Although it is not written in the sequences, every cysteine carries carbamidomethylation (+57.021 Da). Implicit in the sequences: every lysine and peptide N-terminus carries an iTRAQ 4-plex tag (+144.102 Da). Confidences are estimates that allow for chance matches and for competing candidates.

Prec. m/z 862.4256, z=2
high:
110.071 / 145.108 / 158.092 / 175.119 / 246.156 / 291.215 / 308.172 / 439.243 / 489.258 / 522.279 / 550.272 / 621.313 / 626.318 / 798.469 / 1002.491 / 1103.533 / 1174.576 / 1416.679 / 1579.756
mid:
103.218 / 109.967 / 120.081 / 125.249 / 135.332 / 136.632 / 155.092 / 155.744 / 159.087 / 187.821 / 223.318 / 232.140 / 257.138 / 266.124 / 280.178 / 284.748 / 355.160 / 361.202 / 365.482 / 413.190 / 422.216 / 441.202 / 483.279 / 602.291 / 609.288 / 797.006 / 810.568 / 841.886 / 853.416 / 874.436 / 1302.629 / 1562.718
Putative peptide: YNQATQTFHQWR
Est. probability: 99%
Theoretical neutral mass: 1722.8348 Da
Precursor error: +1.0 ppm
Bonds covered: 10 of 11
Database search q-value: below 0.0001
Protein: Protein enabled homolog (Enah, Q03173)
Location: 70-81
Protein's organism: Mus musculus
Order not shown by the fragments: T7-F8
Interpreted peaks: 175.119 y1; 361.202 y2; 489.258 y3; 626.318 y4; 874.436 y6; 1002.491 y7; 1103.533 y8; 1174.576 y9; 1302.629 y10; 1416.679 y11; 308.172 b1; 422.216 b2; 550.272 b3; 621.313 b4; 158.092 y1-NH3; 609.288 y4-NH3; 280.178 a1; 522.279 a3; 853.416 precursor-H2O++; 266.124 int HQ; 110.071 imm. H; 120.081 imm. F; 145.108 cleaved tag

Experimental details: Taxonomy: Mus musculus. Digest: trypsin. Data were collected on Q Exactive.